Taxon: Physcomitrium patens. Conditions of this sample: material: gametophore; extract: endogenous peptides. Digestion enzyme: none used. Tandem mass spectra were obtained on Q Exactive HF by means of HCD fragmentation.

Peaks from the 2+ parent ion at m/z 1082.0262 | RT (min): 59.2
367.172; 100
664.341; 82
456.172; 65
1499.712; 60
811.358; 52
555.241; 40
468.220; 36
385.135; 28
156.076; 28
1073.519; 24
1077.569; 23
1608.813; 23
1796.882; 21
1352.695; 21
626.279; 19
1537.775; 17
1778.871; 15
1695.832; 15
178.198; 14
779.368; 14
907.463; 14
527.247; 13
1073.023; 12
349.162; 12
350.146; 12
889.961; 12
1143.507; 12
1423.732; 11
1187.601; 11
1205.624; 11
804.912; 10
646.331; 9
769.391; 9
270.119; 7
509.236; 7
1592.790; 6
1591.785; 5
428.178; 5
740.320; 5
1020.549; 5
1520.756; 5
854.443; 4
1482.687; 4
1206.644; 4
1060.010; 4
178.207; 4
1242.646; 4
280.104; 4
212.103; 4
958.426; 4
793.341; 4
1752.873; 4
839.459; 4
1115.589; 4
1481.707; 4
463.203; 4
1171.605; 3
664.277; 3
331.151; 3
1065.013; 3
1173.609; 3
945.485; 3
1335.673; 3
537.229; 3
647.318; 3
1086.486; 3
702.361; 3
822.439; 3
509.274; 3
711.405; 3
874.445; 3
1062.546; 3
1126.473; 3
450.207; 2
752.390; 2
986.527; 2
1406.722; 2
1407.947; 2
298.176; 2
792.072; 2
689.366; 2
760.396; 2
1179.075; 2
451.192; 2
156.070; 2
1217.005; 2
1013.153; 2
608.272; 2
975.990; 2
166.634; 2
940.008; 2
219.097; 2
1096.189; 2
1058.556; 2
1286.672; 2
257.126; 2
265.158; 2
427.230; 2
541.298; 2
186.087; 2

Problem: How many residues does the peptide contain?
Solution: The peptide has 21 residues.

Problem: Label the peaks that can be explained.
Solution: 367.172 y3, 664.341 y6, 456.172 b5, 1499.712 b15, 811.358 b9, 555.241 b6, 468.220 y4, 385.135 b4, 156.076 y1, 1073.519 p-NH3²⁺, 1077.569 y10, 1608.813 y15, 1796.882 b18, 1352.695 y12, 626.279 b7, 1537.775 y14, 1778.871 b18-H2O, 1695.832 b17, 779.368 y7, 907.463 y8, 527.247 a6, 1073.023 p-H2O²⁺, 349.162 y3-H2O, 350.146 y3-NH3, 889.961 y17²⁺, 1143.507 b12, 1423.732 y13, 1205.624 y11, 804.912 y15²⁺, 646.331 y6-H2O, 769.391 y14²⁺, 270.119 y2, 1592.790 y15-NH3 13C, 1591.785 y15-NH3, 428.178 a5, 740.320 b8, 1020.549 y9, 1520.756 y14-NH3, 854.443 y16²⁺, 1482.687 b15-NH3, 212.103 PN internal, 958.426 b10, 793.341 b9-H2O, 1481.707 b15-H2O, 1335.673 y12-NH3, 537.229 b6-H2O, 647.318 y6-NH3, 1086.486 b11, 509.274 PVTPN internal, 1126.473 b12-NH3, 450.207 y4-H2O, 298.176 PVT internal, 451.192 y4-NH3, 608.272 b7-H2O, 975.990 y19²⁺, 257.126 ANA internal, 186.087 AN internal

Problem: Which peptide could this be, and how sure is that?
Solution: [-17.0265]-QTGDAVANAFQGLKDPVTPNH
Est. probability: 99%

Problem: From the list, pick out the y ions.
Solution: y1, y2, y3, y4, y6, y7, y8, y9, y10, y11, y12, y13, y14, y15, y16, y17 and y19.

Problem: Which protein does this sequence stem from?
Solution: Uncharacterized protein (LOC112289949, A9SU24), residues 188 to 208.